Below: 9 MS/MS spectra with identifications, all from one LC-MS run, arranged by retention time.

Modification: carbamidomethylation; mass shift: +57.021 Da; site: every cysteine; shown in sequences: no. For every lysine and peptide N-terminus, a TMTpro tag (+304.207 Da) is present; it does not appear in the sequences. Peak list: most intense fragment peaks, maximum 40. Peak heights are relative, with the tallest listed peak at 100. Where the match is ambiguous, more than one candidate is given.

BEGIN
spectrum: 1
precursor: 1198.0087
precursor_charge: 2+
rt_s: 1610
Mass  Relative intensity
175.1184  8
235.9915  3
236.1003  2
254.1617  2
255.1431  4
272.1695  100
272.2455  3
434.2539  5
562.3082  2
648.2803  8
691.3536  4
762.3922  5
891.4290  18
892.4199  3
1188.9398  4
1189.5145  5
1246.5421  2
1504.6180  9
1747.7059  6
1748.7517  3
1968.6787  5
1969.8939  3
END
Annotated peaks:
- y1 +R, 175.12
- y2 +P, 272.17
- y6, 648.28
- y13, 1504.62
- b1 +E, 434.25
- b2 +Q, 562.31
- b3 +E, 691.35
- b4 +A, 762.39
- b5 +E, 891.43
- b12, 1747.71
- y2-18, 254.16
- y2-17, 255.14
- prec-17^2, 1189.51
Best match: EQEAEPEEQEEDSSSDPR
Est. probability: 90%
Mods: only the fixed ones; Calculated monoisotopic mass: 2394.0267 Da; Matched intensity: 86%; Residues the ladder does not order: P6-D12, S13-D16

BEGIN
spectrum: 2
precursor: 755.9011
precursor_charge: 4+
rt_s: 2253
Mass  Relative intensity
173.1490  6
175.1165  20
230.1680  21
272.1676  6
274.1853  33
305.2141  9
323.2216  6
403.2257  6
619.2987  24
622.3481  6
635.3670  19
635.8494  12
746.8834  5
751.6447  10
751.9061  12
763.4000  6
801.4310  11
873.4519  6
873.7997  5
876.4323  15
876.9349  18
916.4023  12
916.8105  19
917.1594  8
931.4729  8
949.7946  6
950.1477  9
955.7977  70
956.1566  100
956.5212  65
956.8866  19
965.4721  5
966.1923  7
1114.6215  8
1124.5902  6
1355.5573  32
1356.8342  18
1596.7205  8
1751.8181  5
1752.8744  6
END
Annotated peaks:
- y1 +R, 175.12
- y2 +V, 274.19
- y3 +E, 403.23
- y5 +SE, 619.30
- y12, 1751.82
- y12^2, 876.43
- b3 +SMV, 622.35
- b6^2 +NTK, 635.37
- b13^3, 801.43
- b15^3 +SE, 873.45
- prec-17^4, 751.64
- y12^2 13C, 876.93
Best match: SMVNTKPEKTEEDSEEVR
Est. probability: 90%
Mods: only the fixed ones; Calculated monoisotopic mass: 3019.5954 Da; Matched intensity: 26%; Residues the ladder does not order: S1-V3, N4-K6, P7-D13, S14-E15

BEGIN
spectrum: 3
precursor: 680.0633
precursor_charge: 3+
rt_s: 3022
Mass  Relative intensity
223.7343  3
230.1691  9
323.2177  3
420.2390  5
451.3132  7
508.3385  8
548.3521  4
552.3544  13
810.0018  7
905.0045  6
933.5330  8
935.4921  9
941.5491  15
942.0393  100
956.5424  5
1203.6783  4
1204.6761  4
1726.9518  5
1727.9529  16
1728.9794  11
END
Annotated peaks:
- y1 +K, 451.31
- y2 +G, 508.34
- y4^2 +YK, 552.35
- b1 +D, 420.24
- b6, 935.49
Best match: DISLSDYKGK
Est. probability: 90%
Mods: only the fixed ones; Calculated monoisotopic mass: 2037.1928 Da; Matched intensity: 17%; Residues the ladder does not order: I2-D6, Y7-K8

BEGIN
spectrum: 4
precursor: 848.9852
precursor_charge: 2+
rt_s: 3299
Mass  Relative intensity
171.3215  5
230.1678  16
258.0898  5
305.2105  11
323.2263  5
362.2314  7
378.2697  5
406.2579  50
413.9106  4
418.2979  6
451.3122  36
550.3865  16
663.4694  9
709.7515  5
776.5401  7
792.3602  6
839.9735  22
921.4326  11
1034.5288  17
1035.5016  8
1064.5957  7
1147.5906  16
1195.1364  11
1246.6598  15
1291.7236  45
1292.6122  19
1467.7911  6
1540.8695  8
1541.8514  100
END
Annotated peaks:
- y1 +K, 451.31
- y2 +V, 550.39
- y3 +L, 663.47
- y8, 1291.72
- b1 +T, 406.26
- b5, 921.43
- b6 +I, 1034.53
- b7 +L, 1147.59
- b8 +V, 1246.66
- a1, 378.27
- prec-18^2, 839.97
- int. PC, 258.09
- cleaved tag, 305.21
Best match: TPCEEILVK
Est. probability: 99%
Mods: only the fixed ones; Calculated monoisotopic mass: 1695.9726 Da; Matched intensity: 54%; Residues the ladder does not order: P2-E5

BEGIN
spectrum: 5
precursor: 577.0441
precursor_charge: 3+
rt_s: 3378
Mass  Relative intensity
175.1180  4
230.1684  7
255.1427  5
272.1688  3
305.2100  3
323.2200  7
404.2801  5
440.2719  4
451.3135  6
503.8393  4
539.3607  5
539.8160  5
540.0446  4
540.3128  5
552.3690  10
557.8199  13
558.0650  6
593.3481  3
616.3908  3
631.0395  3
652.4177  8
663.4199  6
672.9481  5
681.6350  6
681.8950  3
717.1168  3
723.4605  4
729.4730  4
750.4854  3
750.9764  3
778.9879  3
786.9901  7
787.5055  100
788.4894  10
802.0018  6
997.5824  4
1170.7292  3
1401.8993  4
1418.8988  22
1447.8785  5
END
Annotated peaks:
- y1 +R, 175.12
- y2 +P, 272.17
- y6, 652.42
- y7 +A, 723.46
- y10^2 +GLK, 663.42
- b1 +V, 404.28
- b4^2 +GLK, 503.84
- b5^2 +A, 539.36
- b7^2 +PG, 616.39
- b8^2 +I, 672.95
- b9^2 +I, 729.47
- y2-17, 255.14
- cleaved tag, 305.21
Best match: VGLKAPGIIPR
Est. probability: 99%
Mods: only the fixed ones; Calculated monoisotopic mass: 1728.1271 Da; Matched intensity: 19%; Residues the ladder does not order: G2-K4, P6-G7

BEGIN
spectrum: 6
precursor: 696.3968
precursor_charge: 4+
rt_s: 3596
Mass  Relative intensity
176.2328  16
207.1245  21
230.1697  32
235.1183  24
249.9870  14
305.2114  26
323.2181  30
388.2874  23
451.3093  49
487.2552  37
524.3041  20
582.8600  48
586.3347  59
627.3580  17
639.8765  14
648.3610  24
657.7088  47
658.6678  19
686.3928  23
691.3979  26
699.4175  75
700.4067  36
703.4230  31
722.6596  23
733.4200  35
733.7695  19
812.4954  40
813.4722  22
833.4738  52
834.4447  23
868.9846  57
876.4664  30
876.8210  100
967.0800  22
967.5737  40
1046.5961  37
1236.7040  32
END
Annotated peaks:
- y5, 487.26
- y6 +V, 586.33
- y7 +I, 699.42
- y8 +I, 812.50
- y10 +PH, 1046.60
- b5^2, 582.86
- b7^2 +LQ, 703.42
- b9^2 +ME, 833.47
- b10^2 +A, 868.98
- b12^3 +PH, 657.71
- cleaved tag, 305.21
Best match: AEVQKLQMEAPHIIVGTPGR
Est. probability: 90%
Mods: only the fixed ones; Calculated monoisotopic mass: 2781.5820 Da; Matched intensity: 41%; Residues the ladder does not order: A1-K5, L6-Q7, M8-E9, P11-H12, G16-R20

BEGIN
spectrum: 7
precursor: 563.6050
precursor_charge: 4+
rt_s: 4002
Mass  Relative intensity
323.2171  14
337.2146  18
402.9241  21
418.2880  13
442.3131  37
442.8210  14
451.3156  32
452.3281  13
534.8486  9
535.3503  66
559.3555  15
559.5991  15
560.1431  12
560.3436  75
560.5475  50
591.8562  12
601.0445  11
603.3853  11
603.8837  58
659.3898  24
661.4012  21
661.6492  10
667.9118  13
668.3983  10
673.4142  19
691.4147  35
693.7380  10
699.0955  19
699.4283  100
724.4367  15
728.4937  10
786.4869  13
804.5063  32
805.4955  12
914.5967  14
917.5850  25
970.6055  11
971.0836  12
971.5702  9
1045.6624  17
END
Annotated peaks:
- y1 +K, 451.32
- y2^2 +K, 442.31
- y3^2 +W, 535.35
- y4^2 +H, 603.88
- y4^3, 402.92
- y5^2 +Q, 667.91
- b5, 804.51
- b6 +L, 917.59
- b7 +Q, 1045.66
- b8^2 +H, 591.86
- b10^3 +WK, 601.04
- y5-17^2, 659.39
- b4-18, 673.41
- prec-17^4, 559.36
Best match: LATTILQHWKK
Est. probability: 99%
Mods: only the fixed ones; Calculated monoisotopic mass: 2250.4034 Da; Matched intensity: 41%; Residues the ladder does not order: L1-I5

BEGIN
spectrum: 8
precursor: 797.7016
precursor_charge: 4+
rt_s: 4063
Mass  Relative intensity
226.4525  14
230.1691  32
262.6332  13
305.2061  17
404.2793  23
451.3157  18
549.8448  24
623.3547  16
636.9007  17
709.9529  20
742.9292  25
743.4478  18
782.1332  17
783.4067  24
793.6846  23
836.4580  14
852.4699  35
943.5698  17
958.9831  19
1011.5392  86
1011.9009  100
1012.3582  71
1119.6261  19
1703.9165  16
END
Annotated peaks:
- y1 +K, 451.32
- y5^2, 636.90
- y7^2 +PD, 742.93
- b1 +V, 404.28
- b4^2 +FKD, 549.84
- b9, 1703.92
- b9^2, 852.47
Best match: VFKDFSELEPDKFQNK
Est. probability: 90%
Mods: only the fixed ones; Calculated monoisotopic mass: 3186.8071 Da; Matched intensity: 23%; Residues the ladder does not order: F2-D4, F5-E9, P10-D11, K12-N15

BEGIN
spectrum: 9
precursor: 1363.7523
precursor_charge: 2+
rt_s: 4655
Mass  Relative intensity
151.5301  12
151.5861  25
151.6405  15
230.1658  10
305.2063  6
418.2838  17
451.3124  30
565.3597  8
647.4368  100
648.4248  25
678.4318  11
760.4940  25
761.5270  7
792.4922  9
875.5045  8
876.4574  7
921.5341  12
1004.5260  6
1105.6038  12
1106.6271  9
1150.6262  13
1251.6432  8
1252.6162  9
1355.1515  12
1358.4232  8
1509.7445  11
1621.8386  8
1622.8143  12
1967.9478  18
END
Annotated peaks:
- y1 +K, 451.31
- y3 +PV, 647.44
- b2 +LF, 565.36
- b3 +L, 678.43
- b4 +N, 792.49
- b5 +E, 921.53
- b7 +TQ, 1150.63
- b11, 1621.84
Best match: LFLNETQTQEITEDIPVK
Est. probability: 90%
Mods: only the fixed ones; Calculated monoisotopic mass: 2725.5035 Da; Matched intensity: 42%; Residues the ladder does not order: L1-F2, T6-Q7, T8-I11, T12-I15, P16-V17

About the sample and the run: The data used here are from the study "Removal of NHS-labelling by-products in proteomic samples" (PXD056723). The study covers Homo sapiens and Bos taurus. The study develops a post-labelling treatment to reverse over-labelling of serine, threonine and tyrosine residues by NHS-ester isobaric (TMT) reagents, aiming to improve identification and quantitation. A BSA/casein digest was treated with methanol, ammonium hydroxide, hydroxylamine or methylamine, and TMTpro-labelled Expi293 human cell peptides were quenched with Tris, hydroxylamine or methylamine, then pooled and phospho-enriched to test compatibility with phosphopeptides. Sample details: strain: Expi293; material: cell line tryptic peptides; treatment: Tris quench. The proteins had been digested by trypsin. Instrument: Orbitrap Ascend (fragmentation by HCD).